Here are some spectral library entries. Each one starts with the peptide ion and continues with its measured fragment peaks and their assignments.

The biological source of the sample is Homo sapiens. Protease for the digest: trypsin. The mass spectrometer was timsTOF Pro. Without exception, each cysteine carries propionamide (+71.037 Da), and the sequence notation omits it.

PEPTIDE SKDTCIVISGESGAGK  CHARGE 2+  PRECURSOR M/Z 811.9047
- 419.229: 1 [y5]
- 432.212: 3 [b4]
- 588.247: 2 [b5-H2O]
- 605.286: 4 [y7]
- 606.257: 3 [b5]
- 614.309: 1
- 692.321: 9 [y8]
- 719.337: 6 [b6]
- 805.405: 6 [y9]
- 814.339: 1
- 818.412: 3 [b7]
- 904.475: 8 [y10]
- 931.483: 2 [b8]
- 1017.551: 3 [y11]
- 1017.585: 1
- 1191.605: 2 [y12]
- 1293.661: 2
- 1407.680: 3 [y14]
- 1535.775: 1 [y15]
- 1604.802: 3
- 1620.678: 3
- 1622.706: 3
- 1622.805: 100 [precursor]
- 1625.706: 5
Certainty: confident, 99%

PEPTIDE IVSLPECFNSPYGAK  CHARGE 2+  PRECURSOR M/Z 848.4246
- 282.182: 8 [b3-H2O]
- 300.194: 14 [b3]
- 369.219: 5
- 433.211: 4 [y8-H2O²⁺]
- 439.248: 4
- 474.267: 3
- 483.255: 8
- 535.278: 15
- 535.292: 6 [y5]
- 565.292: 5
- 582.324: 5
- 642.293: 19 [y11²⁺]
- 646.318: 6
- 651.337: 3
- 652.267: 6
- 662.797: 3
- 666.290: 11
- 669.369: 4
- 709.328: 4
- 715.292: 4
- 716.292: 5
- 719.860: 4
- 742.328: 6
- 750.406: 5
- 750.862: 3
- 753.365: 3
- 760.880: 3
- 769.432: 3
- 774.343: 3
- 775.888: 3
- 776.361: 6
- 790.850: 3
- 799.371: 24
- 830.327: 3
- 831.321: 3
- 839.371: 3
- 867.494: 3
- 871.481: 4
- 883.427: 10 [y8]
- 930.391: 4
- 965.450: 3
- 1028.465: 8
- 1057.469: 6 [y9]
- 1058.501: 3
- 1115.492: 9
- 1116.490: 14
- 1143.548: 3 [b10-H2O]
- 1161.542: 4 [b10]
- 1283.573: 35 [y11]
- 1354.613: 3
- 1368.634: 7
- 1393.671: 5
- 1403.649: 4
- 1403.676: 5 [b12-H2O]
- 1421.695: 7 [b12]
- 1461.727: 5
- 1483.697: 5 [y13]
- 1582.747: 5 [y14]
- 1650.772: 4
- 1678.801: 21
- 1693.739: 45
- 1696.809: 100
- 1699.826: 22
- 1699.887: 6
Certainty: confident, 99%

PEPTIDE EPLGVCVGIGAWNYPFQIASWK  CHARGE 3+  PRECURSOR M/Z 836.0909
- 284.106: 4
- 301.131: 2 [int WN]
- 373.187: 2 [int PFQ]
- 379.199: 5 [b4-H2O]
- 402.150: 2
- 429.190: 2 [int GAWN]
- 450.273: 9
- 478.268: 10 [b5-H2O]
- 487.271: 3
- 488.758: 3 [y8²⁺]
- 490.262: 2
- 491.266: 6 [y4]
- 496.279: 5 [b5]
- 498.766: 3
- 499.267: 5
- 541.287: 3
- 583.308: 3
- 602.316: 4
- 604.347: 7 [y5]
- 613.321: 2
- 626.334: 2
- 628.336: 2
- 644.339: 6 [int PFQIAS]
- 646.362: 7
- 659.386: 2
- 664.368: 3
- 670.324: 6 [b6]
- 684.340: 3
- 687.386: 3
- 689.370: 2
- 698.363: 3
- 703.371: 4
- 705.386: 3
- 712.352: 4
- 716.380: 2
- 720.368: 3 [y11²⁺]
- 732.408: 7 [y6]
- 747.362: 2 [y12-NH3²⁺]
- 751.379: 4 [b7-H2O]
- 759.374: 2
- 762.362: 4
- 769.386: 8 [b7]
- 798.420: 2 [a8]
- 808.401: 3 [b8-H2O]
- 826.410: 14 [b8]
- 830.757: 2
- 855.851: 2
- 879.471: 10 [y7]
- 921.481: 3 [b9-H2O]
- 939.495: 18 [b9]
- 976.525: 100 [y8]
- 996.516: 18 [b10]
- 997.485: 5 [y17-NH3²⁺]
- 1035.478: 5
- 1049.544: 2 [b11-H2O]
- 1067.554: 13 [b11]
- 1068.556: 23
- 1139.583: 41 [y9]
- 1236.606: 5 [y10-NH3]
- 1239.618: 2
- 1253.632: 14 [b12]
- 1367.677: 3 [b13]
- 1422.701: 2 [y11-NH3]
- 1530.752: 11 [b14]
Certainty: confident, 99%

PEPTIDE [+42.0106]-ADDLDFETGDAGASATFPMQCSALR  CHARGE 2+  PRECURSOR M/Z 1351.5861
- 288.202: 3 [y2]
- 359.245: 5 [y3]
- 446.271: 19 [y4]
- 457.189: 4 [b4]
- 457.203: 4
- 458.199: 3
- 517.242: 5
- 532.257: 4
- 535.253: 2
- 536.196: 3
- 572.221: 14 [b5]
- 572.241: 4
- 572.343: 3
- 573.224: 17
- 620.313: 11 [y5]
- 631.393: 3
- 689.275: 3 [int PMQCSA]
- 705.325: 3
- 719.289: 23 [b6]
- 720.316: 9
- 732.316: 8
- 735.280: 3
- 736.287: 3
- 748.371: 25 [y6]
- 776.422: 3
- 804.337: 3
- 818.315: 3
- 848.329: 30 [b7]
- 896.726: 3
- 927.928: 3 [y18²⁺]
- 949.376: 22 [b8]
- 976.467: 100 [y8]
- 979.490: 5
- 988.393: 3 [b9-H2O]
- 989.394: 4
- 993.443: 3
- 1006.405: 5 [b9]
- 1065.986: 5 [y20²⁺]
- 1121.433: 6 [b10]
- 1122.420: 7
- 1123.542: 33 [y9]
- 1125.501: 3
- 1126.515: 3
- 1155.114: 3
- 1174.450: 5 [b11-H2O]
- 1185.944: 3
- 1192.464: 8 [b11]
- 1193.461: 12
- 1224.584: 21 [y10]
- 1249.476: 10 [b12]
- 1249.516: 5
- 1296.623: 5
- 1320.526: 10 [b13]
- 1382.650: 5 [y12]
- 1383.672: 8
- 1406.597: 3
- 1408.541: 4
- 1453.708: 3 [y13]
- 1460.573: 9 [b15-H2O]
- 1510.712: 13 [y14]
- 2684.153: 37
- 2687.248: 8
- 2702.114: 7
- 2703.205: 20
Certainty: confident, 99%

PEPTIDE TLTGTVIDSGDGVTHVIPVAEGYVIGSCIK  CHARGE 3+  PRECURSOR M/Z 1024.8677
- 215.139: 7 [b2]
- 316.188: 9 [b3]
- 317.190: 10
- 355.198: 11 [b4-H2O]
- 373.220: 5
- 394.210: 7
- 430.227: 6
- 438.240: 14
- 445.278: 7
- 446.258: 6
- 454.233: 7 [int PVAEG]
- 454.265: 6
- 456.246: 25 [b5-H2O]
- 527.314: 8
- 537.303: 9
- 545.331: 15 [a6]
- 555.310: 26 [b6-H2O]
- 573.324: 12 [b6]
- 578.299: 28 [y5]
- 636.379: 12
- 671.321: 6
- 686.402: 12 [b7]
- 691.376: 9 [y6]
- 702.039: 8
- 703.874: 15 [y13²⁺]
- 707.376: 7
- 768.385: 6 [b16-H2O²⁺]
- 770.433: 6
- 777.395: 12 [b16²⁺]
- 786.441: 15
- 790.453: 12 [y7]
- 866.438: 7
- 868.384: 7
- 899.533: 8
- 926.970: 5
- 947.822: 10
- 953.512: 6 [y8]
- 981.469: 16
- 983.455: 7
- 987.561: 7
- 1010.542: 6 [y9]
- 1057.607: 13
- 1080.514: 6
- 1185.615: 7
- 1252.687: 6
- 1302.167: 7
- 1351.703: 13
- 1406.740: 46 [y13]
- 1434.716: 10
- 1454.724: 9 [b15]
- 1520.815: 5
- 2013.070: 16 [y19]
- 2128.109: 15 [y20]
- 2186.113: 9
- 2272.158: 41 [y22]
- 2387.195: 100 [y23]
- 2483.234: 10 [y24-NH3]
- 2500.265: 85 [y24]
- 2599.326: 47 [y25]
- 2757.415: 66 [y27]
- 2858.448: 50 [y28]
- 3035.577: 18
- 3054.571: 30
- 3072.611: 16 [precursor]
Certainty: confident, 99%